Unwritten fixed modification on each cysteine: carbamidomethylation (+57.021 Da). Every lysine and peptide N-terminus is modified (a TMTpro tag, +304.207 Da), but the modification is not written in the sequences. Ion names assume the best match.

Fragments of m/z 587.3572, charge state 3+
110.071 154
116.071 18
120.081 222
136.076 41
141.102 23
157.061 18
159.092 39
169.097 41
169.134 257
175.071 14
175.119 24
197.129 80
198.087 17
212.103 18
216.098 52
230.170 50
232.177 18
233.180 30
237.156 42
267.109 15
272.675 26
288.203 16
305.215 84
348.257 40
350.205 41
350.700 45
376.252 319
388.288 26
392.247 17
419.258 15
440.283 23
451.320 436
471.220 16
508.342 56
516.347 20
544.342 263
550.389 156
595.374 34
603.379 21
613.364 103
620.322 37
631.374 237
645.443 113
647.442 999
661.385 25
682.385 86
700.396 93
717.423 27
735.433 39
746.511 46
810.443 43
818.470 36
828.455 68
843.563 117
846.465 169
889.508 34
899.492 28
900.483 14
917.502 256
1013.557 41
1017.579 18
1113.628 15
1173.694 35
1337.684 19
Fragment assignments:
451.320,y1
550.389,y2
647.442,y3
746.511,y4
843.563,y5
376.252,b1
544.342,b3
631.374,b4
846.465,b6
917.502,b7
1113.628,b9
613.364,b4-18
700.396,b5-18
828.455,b6-18
899.492,b7-18
900.483,b7-17
348.257,a1
516.347,a3
603.379,a4
818.470,a6
889.508,a7
141.102,internal PA-28
157.061,internal SS-18
169.097,internal PA
169.134,internal PV-28
175.071,internal SS
197.129,internal PV
198.087,internal SQ-18
216.098,internal SQ
471.220,internal PASSQ
305.215,cleaved tag
Putative peptide: APASSQAPVPVK
ID confidence: firm, 99%
Molecular formula: C67[13C]14H136N16[15N]4O22
Monoisotopic mass: 1759.0489 Da
Bond coverage: 9 of 11
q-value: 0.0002
Precursor neutral mass: 1759.050 Da

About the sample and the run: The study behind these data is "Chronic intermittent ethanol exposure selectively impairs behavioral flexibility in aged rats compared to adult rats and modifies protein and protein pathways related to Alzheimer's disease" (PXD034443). This sample is of Rattus norvegicus origin. The sample: material: hippocampus; time: aged (70 weeks old at start); tmt mix: ethanol gavage and water gavage rats; fraction: 7. Enzymatic digestion was performed using trypsin. The spectra were recorded on Q Exactive HF.